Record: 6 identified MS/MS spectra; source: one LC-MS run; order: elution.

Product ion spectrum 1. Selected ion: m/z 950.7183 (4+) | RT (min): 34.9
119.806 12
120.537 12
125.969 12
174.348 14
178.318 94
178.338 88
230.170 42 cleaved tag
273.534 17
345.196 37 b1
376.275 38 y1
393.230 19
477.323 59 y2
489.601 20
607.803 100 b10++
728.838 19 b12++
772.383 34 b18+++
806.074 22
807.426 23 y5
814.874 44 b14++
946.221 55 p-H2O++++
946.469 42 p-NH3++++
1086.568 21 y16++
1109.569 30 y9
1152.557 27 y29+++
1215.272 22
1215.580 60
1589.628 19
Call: [TMT6plex]-DSRPSQAAGDNQGDEAK[TMT6plex]EQTFSGGTSQDTK[TMT6plex] 90%
Mass error: -1.6 ppm; Cleavages seen: 9 of 29; Protein: Thyroid hormone receptor-associated protein 3 (THRAP3, Q9Y2W1); Residues: 186-215; Protein's organism: Homo sapiens; Residues whose order the peaks leave open: S2-D10, N11-Q12, G13-D14, E15-E18, Q19-F21, S22-T25, S26-D28

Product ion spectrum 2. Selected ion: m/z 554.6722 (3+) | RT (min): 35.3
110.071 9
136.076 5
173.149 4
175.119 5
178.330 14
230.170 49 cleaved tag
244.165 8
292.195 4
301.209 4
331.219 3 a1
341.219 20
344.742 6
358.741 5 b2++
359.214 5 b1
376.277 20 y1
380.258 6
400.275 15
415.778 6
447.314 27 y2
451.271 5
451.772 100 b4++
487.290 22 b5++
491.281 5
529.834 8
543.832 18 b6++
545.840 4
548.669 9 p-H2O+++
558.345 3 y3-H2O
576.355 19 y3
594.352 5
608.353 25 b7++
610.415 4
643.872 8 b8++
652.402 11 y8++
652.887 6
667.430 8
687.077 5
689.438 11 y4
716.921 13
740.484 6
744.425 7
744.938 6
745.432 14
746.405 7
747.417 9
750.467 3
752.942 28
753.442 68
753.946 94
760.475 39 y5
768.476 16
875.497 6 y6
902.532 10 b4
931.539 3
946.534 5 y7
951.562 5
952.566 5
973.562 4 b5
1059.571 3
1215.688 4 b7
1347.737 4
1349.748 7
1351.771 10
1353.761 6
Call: [TMT6plex]-EK[TMT6plex]ADALEAK[TMT6plex] 99%
Mass error: -1.2 ppm; Cleavages seen: 8 of 8; Protein: Bromodomain adjacent to zinc finger domain protein 1A (BAZ1A, Q9NRL2); Residues: 330-338; Protein's organism: Homo sapiens; Residues whose order the peaks leave open: none

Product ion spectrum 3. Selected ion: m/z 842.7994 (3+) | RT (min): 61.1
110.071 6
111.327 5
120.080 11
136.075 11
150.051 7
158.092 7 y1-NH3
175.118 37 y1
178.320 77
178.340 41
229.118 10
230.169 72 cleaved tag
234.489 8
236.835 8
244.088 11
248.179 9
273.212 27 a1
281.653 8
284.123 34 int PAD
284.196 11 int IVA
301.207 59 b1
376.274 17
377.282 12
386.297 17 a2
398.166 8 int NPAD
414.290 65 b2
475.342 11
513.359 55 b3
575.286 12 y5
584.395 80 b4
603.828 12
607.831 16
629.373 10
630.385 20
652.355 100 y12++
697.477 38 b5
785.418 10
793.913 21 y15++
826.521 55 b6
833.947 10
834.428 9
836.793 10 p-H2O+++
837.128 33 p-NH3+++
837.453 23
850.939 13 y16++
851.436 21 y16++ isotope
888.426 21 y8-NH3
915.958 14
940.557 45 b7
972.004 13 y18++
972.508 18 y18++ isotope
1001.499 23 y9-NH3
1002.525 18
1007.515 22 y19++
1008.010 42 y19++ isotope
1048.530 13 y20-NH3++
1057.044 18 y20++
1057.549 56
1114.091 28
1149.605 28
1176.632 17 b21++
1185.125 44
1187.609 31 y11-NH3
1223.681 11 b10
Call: [TMT6plex]-AIVAIENPADVSVISSRNTGQR 90%
Mass error: -0.0 ppm; Cleavages seen: 10 of 21; Residues whose order the peaks leave open: P8-D10, V11-R17, N18-Q21

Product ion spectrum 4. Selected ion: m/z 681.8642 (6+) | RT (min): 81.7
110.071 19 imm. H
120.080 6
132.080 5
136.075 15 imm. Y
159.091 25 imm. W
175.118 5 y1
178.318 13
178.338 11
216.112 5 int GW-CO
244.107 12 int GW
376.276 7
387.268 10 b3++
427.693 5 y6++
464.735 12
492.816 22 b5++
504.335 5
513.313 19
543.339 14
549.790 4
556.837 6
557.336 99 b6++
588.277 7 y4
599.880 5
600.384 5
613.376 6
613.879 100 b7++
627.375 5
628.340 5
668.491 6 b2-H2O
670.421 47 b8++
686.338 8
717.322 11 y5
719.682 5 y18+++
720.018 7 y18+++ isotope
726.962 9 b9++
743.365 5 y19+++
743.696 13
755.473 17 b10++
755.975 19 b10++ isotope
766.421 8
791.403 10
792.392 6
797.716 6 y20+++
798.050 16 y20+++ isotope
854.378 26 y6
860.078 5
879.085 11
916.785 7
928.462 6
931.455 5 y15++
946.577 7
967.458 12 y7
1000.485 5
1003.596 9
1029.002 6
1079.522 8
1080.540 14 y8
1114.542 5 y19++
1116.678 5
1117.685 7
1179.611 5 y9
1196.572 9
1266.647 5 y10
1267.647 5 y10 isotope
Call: [TMT6plex]-K[TMT6plex]VSPNELILGWYATGHDITEHSVLIHEYYSR 99%
Mass error: -0.0 ppm; Cleavages seen: 19 of 30; Protein: Eukaryotic translation initiation factor 3 subunit F (EIF3F, O00303); Residues: 162-192; Protein's organism: Homo sapiens; Residues whose order the peaks leave open: K1-S3, P4-N5, T14-H16, D17-H21, Y28-S30
Probable second peptide in the scan: [TMT6plex]-VLLIYDGIHYDPLQR, charge 3, m/z 682.05; its peaks: 513.31 [y4]; 628.34 [y5]; 791.40 [y6]; 928.46 [y7]; 946.58 [b6]; 1003.60 [b7]; 1116.68 [b8]

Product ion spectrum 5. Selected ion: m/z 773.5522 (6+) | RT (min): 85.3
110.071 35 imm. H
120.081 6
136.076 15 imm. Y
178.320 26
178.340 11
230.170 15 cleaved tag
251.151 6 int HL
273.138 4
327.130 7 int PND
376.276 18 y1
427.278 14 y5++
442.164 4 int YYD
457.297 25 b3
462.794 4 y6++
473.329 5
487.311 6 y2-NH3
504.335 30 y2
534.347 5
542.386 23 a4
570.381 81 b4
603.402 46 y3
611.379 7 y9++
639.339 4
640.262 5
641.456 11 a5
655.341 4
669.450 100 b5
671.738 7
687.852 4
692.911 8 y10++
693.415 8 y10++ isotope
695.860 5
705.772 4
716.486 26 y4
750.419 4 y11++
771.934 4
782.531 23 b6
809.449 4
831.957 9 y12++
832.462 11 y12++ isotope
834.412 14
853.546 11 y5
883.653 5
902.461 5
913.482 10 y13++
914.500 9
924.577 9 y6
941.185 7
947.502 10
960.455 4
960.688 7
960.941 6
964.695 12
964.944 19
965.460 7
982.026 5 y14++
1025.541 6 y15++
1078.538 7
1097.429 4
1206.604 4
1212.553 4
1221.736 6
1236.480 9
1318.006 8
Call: [TMT6plex]-LGGIVLPNDGQC[Carbamidomethyl]HLENNMYTMSHYYDYPSIAHLVQK[TMT6plex] 90%
Mass error: -1.3 ppm; Cleavages seen: 17 of 35; Protein: Integrin beta-1 (ITGB1, P05556); Residues: 290-325; Protein's organism: Homo sapiens; Residues whose order the peaks leave open: L1-G3, P7-M21, P28-I30

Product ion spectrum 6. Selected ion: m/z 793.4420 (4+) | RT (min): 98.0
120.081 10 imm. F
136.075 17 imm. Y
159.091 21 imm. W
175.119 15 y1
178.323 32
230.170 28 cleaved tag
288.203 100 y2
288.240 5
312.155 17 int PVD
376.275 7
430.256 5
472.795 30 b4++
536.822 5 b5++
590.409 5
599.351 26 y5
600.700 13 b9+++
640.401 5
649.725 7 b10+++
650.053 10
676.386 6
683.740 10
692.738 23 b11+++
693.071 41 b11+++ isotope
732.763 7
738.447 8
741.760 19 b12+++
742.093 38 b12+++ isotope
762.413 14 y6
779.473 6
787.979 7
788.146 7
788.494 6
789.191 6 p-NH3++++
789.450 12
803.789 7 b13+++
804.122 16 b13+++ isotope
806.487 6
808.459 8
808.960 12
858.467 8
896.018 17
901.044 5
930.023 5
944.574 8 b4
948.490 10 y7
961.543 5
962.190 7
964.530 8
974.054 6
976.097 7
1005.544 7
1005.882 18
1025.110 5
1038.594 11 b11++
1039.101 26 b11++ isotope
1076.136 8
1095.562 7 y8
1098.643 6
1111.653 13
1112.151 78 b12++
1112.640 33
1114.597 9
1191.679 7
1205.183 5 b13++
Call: [TMT6plex]-EK[TMT6plex]LDQLK[TMT6plex]QEFEFWYPVDLR 99%
Mass error: -1.0 ppm; Cleavages seen: 10 of 18; Protein: Leucine--tRNA ligase, cytoplasmic (LARS1, Q9P2J5); Residues: 653-671; Protein's organism: Homo sapiens; Residues whose order the peaks leave open: E1-D4, L6-E9, P15-D17

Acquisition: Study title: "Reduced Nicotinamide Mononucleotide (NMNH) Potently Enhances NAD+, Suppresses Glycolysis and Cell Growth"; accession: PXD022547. Material from Homo sapiens was analysed. Recorded for this sample: material: cultured cells. Digested with trypsin. Instrument = Orbitrap Fusion Lumos; fragmentation = HCD.